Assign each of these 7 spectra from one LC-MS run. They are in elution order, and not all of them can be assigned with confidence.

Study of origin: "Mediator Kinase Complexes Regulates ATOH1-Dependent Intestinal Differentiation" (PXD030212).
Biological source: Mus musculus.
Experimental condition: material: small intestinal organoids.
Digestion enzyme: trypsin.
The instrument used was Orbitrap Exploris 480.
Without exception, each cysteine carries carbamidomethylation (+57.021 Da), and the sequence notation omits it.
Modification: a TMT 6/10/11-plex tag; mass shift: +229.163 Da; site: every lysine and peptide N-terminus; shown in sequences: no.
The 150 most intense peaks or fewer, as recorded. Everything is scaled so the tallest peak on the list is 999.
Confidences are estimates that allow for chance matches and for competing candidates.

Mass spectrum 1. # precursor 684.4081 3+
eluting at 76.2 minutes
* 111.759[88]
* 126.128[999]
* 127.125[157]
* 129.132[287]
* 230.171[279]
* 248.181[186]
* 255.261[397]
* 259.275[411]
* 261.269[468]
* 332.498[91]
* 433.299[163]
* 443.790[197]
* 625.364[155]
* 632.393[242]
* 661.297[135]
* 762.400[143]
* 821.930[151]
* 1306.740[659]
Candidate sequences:
* KGLEFSEGLAQGK (fairly confident)
PTMs: only the fixed ones; Formula: C84[13C]12H158N19[15N]3O26; Error: -0.3 ppm; Bonds covered: 5 of 12; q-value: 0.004; Organism: Mus musculus; Residues whose order the peaks leave open: K1-E4, F5-E7, A10-Q11, G12-K13
Fragment annotation: 126.128: reporter, 127.125: reporter, 129.132: reporter, 230.171: intact tag, 433.299: y2, 443.790: b4++, 625.364: b7++, 632.393: y4, 1306.740: b8

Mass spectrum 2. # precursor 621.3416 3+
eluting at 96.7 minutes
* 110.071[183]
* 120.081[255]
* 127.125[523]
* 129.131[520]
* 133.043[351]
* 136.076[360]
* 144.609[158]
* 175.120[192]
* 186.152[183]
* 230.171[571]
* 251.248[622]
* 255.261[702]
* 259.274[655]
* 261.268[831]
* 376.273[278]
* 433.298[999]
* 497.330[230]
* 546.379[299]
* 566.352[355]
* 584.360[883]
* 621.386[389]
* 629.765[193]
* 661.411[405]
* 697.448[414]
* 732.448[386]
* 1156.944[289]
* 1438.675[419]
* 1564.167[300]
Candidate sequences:
* GPLSLCSN(deam)AADLGK (fairly confident)
PTMs: deamidation on N8; Formula: C74[13C]8H138N18[15N]2O26S; Error: +0.5 ppm; Bonds covered: 8 of 13; Organism: Mus musculus; Residues whose order the peaks leave open: G1-L3, C6-A9
Fragment annotation: 127.125: reporter, 129.131: reporter, 133.043: imm(C(cam)), 230.171: intact tag, 376.273: y1, 433.298: y2, 497.330: b3, 546.379: y3, 566.352: b4-H2O, 584.360: b4, 661.411: y4, 697.448: b5, 732.448: y5

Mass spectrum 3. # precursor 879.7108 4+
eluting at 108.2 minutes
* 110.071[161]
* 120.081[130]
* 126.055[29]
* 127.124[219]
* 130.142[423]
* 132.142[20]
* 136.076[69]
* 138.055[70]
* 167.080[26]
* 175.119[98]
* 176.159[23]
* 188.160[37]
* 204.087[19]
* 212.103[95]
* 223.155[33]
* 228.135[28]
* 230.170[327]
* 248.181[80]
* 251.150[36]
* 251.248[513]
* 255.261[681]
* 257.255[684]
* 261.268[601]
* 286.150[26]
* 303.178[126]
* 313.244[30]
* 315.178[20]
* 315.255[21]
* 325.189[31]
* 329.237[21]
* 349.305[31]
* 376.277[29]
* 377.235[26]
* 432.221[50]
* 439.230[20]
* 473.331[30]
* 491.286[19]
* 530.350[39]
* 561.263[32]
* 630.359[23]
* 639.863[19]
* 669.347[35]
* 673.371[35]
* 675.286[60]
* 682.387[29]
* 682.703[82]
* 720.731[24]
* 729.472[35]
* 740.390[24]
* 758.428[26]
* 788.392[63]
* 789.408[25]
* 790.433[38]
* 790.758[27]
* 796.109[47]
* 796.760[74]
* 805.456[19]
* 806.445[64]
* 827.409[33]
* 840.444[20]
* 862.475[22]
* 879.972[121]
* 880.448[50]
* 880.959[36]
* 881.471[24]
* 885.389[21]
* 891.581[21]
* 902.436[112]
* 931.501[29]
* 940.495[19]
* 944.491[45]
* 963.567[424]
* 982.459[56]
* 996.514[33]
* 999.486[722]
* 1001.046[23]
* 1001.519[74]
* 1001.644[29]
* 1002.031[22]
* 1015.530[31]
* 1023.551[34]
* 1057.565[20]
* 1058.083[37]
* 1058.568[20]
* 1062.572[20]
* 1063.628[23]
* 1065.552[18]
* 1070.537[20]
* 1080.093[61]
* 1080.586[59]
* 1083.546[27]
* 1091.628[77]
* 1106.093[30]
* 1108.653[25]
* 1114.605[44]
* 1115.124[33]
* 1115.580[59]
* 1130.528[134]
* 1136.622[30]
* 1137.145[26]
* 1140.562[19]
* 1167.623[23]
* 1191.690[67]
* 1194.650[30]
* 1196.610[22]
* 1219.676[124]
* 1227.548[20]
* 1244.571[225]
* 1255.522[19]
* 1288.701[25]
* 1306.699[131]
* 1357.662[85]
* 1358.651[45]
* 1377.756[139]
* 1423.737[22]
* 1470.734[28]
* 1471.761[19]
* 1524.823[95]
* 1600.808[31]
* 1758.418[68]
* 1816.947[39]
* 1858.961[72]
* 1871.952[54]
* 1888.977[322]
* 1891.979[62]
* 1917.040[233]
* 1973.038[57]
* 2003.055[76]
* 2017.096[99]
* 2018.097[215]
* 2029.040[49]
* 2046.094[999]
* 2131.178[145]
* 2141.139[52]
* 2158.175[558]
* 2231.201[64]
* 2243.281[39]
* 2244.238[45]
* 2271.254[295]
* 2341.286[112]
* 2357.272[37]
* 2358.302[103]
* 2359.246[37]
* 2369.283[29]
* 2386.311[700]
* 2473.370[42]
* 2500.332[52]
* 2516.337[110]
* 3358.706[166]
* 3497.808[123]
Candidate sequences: unassigned

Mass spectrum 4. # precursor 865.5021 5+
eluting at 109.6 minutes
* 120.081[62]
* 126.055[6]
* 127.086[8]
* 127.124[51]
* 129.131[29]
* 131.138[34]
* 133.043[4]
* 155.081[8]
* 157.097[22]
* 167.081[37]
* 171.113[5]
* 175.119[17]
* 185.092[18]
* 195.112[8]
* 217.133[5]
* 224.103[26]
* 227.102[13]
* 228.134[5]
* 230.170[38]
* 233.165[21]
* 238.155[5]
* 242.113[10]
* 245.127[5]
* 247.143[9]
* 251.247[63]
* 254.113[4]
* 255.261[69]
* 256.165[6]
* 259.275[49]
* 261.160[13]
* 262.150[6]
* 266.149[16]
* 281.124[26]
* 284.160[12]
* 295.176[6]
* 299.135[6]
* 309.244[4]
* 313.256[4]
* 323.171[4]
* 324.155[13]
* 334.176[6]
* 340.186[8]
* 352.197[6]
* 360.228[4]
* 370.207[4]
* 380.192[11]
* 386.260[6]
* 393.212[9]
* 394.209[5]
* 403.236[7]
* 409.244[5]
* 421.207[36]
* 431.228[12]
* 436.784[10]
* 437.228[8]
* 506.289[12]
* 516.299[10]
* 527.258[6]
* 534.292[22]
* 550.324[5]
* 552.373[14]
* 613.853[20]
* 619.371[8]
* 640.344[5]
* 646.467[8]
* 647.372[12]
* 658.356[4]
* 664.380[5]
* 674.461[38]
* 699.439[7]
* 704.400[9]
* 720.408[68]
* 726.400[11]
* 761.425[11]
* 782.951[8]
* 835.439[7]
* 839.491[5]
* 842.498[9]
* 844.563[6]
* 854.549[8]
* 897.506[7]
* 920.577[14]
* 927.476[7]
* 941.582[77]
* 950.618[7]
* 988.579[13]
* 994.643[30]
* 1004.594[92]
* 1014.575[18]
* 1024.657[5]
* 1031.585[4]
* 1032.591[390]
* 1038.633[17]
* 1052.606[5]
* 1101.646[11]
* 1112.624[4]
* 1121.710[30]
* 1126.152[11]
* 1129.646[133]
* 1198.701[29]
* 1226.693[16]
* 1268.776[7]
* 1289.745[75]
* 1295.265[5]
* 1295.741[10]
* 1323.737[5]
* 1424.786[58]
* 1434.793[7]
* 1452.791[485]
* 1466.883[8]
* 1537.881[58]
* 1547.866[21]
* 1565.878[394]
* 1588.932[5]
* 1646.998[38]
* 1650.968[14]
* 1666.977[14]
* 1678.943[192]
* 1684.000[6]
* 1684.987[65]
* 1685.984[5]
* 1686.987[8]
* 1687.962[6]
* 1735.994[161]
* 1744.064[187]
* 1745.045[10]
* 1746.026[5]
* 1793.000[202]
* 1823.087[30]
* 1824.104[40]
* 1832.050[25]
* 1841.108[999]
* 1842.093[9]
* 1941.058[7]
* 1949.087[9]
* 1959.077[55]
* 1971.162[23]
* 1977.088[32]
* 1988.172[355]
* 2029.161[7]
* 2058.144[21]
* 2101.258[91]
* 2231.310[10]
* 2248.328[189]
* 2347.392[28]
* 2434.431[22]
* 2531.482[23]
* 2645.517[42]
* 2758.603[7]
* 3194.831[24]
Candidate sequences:
* SKPTCPPPELLGGPSVFIFPPKPKDTLMISR (confident)
PTMs: only the fixed ones; Formula: C189[13C]16H332N42[15N]4O50S2; Error: +0.7 ppm; Bonds covered: 25 of 30; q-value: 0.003; Residues whose order the peaks leave open: S1-K2, P23-K24, T26-I29
Fragment annotation: 120.081: imm(F), 127.086: int. GP-CO, 127.124: reporter, 129.131: reporter, 131.138: reporter, 133.043: imm(C(cam)), 155.081: int. GP, 157.097: int. PS-CO, 167.081: int. PS-H2O, 171.113: int. LG, 175.119: y1, 185.092: int. PS, 195.112: int. PP, 224.103: int. GPS-H2O, 227.102: int. PE, 228.134: int. LGG, 230.170: intact tag, 233.165: int. FI-CO, 242.113: int. GPS, 245.127: y2-NH3, 247.143: int. VF, 261.160: int. FI, 262.150: y2, 266.149: int. PSV-H2O, 284.160: int. PSV, 299.135: int. GGPS, 324.155: int. PPE, 334.176: int. SVF, 340.186: int. PEL, 352.197: y6-NH3++, 360.228: int. VFI, 386.260: b3++, 421.207: int. PPPE, 431.228: int. PSVF, 436.784: b4++, 534.292: int. PPPEL, 550.324: int. PPELL, 552.373: int. PPK, 613.853: b7++, 646.467: a2, 647.372: int. PPPELL, 674.461: b2, 699.439: int. FPPK, 720.408: y6, 835.439: y7, 854.549: b4-H2O, 1004.594: a5, 1014.575: b5-H2O, 1024.657: int. PKPKD, 1032.591: b5, 1101.646: a6, 1112.624: b6-NH3, 1121.710: int. PPKPKD, 1129.646: b6, 1198.701: a7, 1226.693: b7, 1289.745: y9, 1323.737: b8, 1434.793: b9-H2O, 1452.791: b9, 1537.881: a10, 1547.866: b10-H2O, 1565.878: b10, 1588.932: y25-H2O++, 1646.998: y10, 1735.994: b12, 1744.064: y11, 1793.000: b13, 1823.087: y12-H2O, 1824.104: y12-H2O M+1, 1841.108: y12, 1949.087: a15, 1959.077: b15-H2O, 1971.162: y13-NH3, 1977.088: b15, 1988.172: y13, 2058.144: b16-H2O, 2101.258: y14, 2231.310: y15-NH3, 2248.328: y15, 2347.392: y16, 2434.431: y17, 2531.482: y18, 2645.517: y20, 2758.603: y21, 3194.831: y25

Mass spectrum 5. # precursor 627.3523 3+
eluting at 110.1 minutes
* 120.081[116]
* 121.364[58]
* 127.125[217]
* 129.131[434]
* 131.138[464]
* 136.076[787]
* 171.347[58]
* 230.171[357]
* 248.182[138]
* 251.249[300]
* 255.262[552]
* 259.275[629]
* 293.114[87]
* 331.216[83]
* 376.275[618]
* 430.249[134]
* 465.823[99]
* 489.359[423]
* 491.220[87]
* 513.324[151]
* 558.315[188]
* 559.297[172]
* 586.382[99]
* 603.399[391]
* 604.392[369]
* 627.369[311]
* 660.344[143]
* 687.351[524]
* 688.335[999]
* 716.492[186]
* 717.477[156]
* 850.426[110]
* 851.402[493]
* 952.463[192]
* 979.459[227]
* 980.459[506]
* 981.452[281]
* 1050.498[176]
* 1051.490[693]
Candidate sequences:
* Q(deam)AQ(deam)EYEALLNIK (leaning)
* Q(deam)AQEYEALLN(deam)IK (doubtful)
Organism: Mus musculus
Fragment annotation (best match): 127.125: reporter, 129.131: reporter, 131.138: reporter, 136.076: imm(Y), 230.171: intact tag, 293.114: int. EY, 331.216: a1, 376.275: y1, 430.249: b2, 489.359: y2, 559.297: b3, 586.382: y3-NH3, 603.399: y3, 660.344: a4, 688.335: b4, 716.492: y4, 851.402: b5, 980.459: b6, 1051.490: b7

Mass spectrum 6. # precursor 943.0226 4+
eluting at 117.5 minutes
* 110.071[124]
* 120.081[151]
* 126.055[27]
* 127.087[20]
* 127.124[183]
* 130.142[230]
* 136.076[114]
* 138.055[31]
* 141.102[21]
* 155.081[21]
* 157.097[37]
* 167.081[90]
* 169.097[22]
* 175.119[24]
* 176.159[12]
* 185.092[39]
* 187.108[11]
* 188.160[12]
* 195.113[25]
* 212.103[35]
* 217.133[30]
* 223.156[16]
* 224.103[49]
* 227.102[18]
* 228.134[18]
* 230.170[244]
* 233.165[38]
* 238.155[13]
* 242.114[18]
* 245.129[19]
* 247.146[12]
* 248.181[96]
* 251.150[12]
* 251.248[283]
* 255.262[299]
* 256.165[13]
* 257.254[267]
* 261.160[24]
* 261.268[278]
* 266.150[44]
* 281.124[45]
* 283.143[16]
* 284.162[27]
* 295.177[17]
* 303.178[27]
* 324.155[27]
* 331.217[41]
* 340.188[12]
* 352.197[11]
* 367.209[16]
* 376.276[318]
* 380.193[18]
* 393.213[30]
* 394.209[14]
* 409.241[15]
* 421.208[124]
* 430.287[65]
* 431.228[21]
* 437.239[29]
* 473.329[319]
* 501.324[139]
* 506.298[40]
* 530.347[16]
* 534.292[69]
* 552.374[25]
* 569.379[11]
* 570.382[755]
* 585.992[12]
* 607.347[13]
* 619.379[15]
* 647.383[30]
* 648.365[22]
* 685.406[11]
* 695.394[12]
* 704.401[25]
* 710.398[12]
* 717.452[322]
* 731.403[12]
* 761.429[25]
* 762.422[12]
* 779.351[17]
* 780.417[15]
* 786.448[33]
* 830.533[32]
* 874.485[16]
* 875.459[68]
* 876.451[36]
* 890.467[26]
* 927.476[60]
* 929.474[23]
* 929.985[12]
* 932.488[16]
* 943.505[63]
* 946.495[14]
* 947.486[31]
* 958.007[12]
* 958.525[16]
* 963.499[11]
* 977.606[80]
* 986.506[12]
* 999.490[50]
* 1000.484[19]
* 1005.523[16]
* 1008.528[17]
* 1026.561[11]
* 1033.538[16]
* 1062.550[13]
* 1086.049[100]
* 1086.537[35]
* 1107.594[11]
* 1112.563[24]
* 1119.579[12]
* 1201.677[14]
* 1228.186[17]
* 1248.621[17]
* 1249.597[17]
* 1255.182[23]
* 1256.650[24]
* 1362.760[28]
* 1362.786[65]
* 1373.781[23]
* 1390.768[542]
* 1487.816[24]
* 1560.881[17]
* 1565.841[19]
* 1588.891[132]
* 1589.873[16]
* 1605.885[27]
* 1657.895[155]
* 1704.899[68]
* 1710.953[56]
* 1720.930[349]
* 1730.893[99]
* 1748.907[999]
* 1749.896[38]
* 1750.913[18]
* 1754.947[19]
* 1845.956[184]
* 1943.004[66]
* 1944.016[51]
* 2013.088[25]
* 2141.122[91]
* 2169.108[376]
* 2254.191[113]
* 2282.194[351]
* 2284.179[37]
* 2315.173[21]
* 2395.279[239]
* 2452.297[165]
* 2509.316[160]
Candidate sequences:
* TVAPSTCSKPTCPPPELLGGPSVFIFPPK (confident)
PTMs: only the fixed ones; Formula: C165[13C]12H281N36[15N]3O46S2; Error: +0.3 ppm; Bonds covered: 23 of 28; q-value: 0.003; Residues whose order the peaks leave open: P4-S5, S8-K9, P15-E16, P21-V23
Fragment annotation: 120.081: imm(F), 127.087: int. GP-CO, 127.124: reporter, 130.142: reporter, 141.102: int. AP-CO, 155.081: int. GP, 157.097: int. PS-CO, 167.081: int. PS-H2O, 169.097: int. AP, 185.092: int. PS, 187.108: int. SV, 195.113: int. PP, 212.103: int. GGP, 217.133: int. FP-CO, 224.103: int. GPS-H2O, 227.102: int. PE, 228.134: int. LGG, 230.170: intact tag, 233.165: int. FI-CO, 242.114: int. GPS, 245.129: int. FP, 247.146: int. VF, 261.160: int. FI, 266.150: int. PSV-H2O, 284.162: int. PSV, 324.155: int. PPE, 331.217: b1, 340.188: int. PEL, 376.276: y1, 421.208: int. PPPE, 430.287: b2, 431.228: int. PSVF, 437.239: int. PPEL, 473.329: y2, 501.324: b3, 534.292: int. PPPEL, 552.374: y3-H2O, 570.382: y3, 607.347: int. PPELLG, 685.406: b5, 717.452: y4, 786.448: b6, 830.533: y5, 946.495: b7, 963.499: b14-NH3++, 977.606: y6, 1362.786: a9, 1390.768: b9, 1487.816: b10, 1560.881: a11, 1588.891: b11, 1730.893: b12-H2O, 1748.907: b12, 1749.896: b12 M+1, 1750.913: b12 M+2, 1845.956: b13, 1943.004: b14, 1944.016: b14 M+1, 2141.122: a16, 2169.108: b16, 2254.191: a17, 2282.194: b17, 2395.279: b18, 2452.297: b19, 2509.316: b20

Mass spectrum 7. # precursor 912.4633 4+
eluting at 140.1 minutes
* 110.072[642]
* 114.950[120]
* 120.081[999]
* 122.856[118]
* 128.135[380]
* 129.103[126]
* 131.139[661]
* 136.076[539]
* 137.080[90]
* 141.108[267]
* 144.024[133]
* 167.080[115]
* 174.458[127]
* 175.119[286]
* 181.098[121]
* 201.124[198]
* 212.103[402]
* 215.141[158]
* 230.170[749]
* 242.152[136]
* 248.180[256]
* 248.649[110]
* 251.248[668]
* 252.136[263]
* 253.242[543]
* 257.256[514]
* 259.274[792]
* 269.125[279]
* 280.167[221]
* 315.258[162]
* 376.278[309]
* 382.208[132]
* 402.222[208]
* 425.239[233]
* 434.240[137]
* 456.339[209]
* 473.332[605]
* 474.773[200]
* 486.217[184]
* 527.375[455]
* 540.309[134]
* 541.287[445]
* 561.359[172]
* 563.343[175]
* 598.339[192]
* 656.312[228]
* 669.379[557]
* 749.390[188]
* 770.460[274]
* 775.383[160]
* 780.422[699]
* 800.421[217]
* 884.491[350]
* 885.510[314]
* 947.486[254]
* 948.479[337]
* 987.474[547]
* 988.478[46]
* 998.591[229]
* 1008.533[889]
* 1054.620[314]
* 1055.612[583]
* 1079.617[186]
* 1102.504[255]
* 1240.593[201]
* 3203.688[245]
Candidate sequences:
* ILAQDNLGLPNGLTFDAFSSQLCWVDAGTHR with an M+1 precursor (leaning)
* ILAQDNLGLPN(deam)GLTFDAFSSQLCWVDAGTHR (doubtful)
Organism: Mus musculus
Fragment annotation (best match): 110.072: imm(H), 120.081: imm(F), 128.135: reporter, 131.139: reporter, 175.119: y1, 181.098: y5+++, 230.170: intact tag, 269.125: int. PNG, 315.258: a1, 382.208: int. GLPN, 456.339: b2, 527.375: b3, 541.287: y5, 656.312: y6, 770.460: b5, 884.491: b6, 1054.620: b8